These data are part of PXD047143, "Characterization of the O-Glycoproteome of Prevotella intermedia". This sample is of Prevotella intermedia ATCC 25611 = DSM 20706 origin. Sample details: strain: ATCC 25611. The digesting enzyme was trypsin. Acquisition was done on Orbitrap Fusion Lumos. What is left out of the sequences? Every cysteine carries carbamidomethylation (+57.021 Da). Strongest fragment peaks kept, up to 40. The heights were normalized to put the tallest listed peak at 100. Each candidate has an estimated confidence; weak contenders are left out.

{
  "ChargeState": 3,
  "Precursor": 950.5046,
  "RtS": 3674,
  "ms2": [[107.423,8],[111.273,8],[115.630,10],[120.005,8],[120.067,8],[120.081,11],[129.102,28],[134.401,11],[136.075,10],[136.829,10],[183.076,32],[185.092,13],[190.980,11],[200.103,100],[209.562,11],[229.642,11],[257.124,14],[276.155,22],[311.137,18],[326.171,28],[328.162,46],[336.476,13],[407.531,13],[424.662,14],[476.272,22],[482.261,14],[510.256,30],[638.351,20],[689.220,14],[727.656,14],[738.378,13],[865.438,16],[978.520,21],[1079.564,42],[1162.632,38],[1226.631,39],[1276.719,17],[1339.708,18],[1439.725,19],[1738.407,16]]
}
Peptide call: AQQPSPDIKPFSTLIFTIEM(+15.99)LSIEK - probable
Modifications: oxidation on M20
Chemical formula: C130H209N29O40S
Calculated mass: 2848.4932 Da
Mass error: -0.4 ppm
Intensity explained: 69%
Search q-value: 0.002
Specificity: one end was not made by the enzyme
Assignments:
276.16 → y2
476.27 → y4
865.44 → y7
978.52 → y8
1079.56 → y9
1226.63 → y10
1339.71 → y11
200.10 → b2
328.16 → b3
129.10 → y1-H2O
1162.63 → y10-CH4SO
183.08 → b2-NH3
311.14 → b3-NH3
185.09 → internal PS
257.12 → internal QQ
326.17 → internal PDI
510.26 → internal PSPDI
638.35 → internal PSPDIK
120.08 → imm(F)